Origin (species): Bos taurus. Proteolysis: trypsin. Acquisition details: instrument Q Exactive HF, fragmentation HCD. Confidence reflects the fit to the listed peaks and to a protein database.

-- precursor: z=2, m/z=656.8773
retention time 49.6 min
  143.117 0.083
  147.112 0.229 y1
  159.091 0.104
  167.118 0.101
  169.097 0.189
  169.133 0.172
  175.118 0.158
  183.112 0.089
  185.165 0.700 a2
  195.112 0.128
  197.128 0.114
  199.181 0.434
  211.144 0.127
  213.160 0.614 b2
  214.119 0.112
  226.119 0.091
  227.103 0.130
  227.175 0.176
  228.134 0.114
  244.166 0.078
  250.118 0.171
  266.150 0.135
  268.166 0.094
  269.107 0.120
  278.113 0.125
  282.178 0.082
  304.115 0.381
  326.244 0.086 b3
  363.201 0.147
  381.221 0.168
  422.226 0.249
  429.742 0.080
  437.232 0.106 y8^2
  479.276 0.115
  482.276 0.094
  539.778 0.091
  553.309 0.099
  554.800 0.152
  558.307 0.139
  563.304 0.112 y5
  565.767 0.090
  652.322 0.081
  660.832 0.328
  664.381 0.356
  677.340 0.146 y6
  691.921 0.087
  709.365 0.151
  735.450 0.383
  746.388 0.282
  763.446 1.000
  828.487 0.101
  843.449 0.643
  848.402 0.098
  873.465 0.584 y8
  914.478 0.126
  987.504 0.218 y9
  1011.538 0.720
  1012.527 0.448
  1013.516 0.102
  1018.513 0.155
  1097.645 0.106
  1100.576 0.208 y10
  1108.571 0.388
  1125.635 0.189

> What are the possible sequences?
VILNPVNTDLSK
Match confidence: 0.99
Likely also present: VPERAPLPPPAPPQFQAR (3+), giving y1 175.118, b2 197.128, b5 553.309, y6 746.388, b7 763.446, y7 843.449, y8 914.478, y9 1011.538, b11 1125.635